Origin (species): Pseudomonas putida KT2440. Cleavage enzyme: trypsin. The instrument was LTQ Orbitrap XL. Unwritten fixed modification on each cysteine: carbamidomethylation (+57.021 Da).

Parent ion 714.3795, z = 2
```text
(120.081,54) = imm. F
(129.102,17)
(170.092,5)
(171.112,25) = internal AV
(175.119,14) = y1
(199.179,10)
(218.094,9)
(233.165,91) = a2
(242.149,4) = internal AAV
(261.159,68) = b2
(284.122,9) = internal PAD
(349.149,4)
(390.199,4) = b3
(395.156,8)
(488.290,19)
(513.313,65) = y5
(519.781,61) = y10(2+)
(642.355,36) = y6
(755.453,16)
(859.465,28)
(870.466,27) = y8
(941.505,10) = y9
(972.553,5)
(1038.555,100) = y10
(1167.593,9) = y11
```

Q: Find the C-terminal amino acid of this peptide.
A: Arginine (R)

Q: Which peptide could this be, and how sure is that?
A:
1. FLEPADIEPAAVR 0.99

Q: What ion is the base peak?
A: What appears at m/z 1038.555 is y10, namely the last 10 residues (PADIEPAAVR), charge 1+.

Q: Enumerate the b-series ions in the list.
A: b2 and b3.

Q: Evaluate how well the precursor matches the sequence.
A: -0.8 ppm, based on a calculated m/z of 714.3801.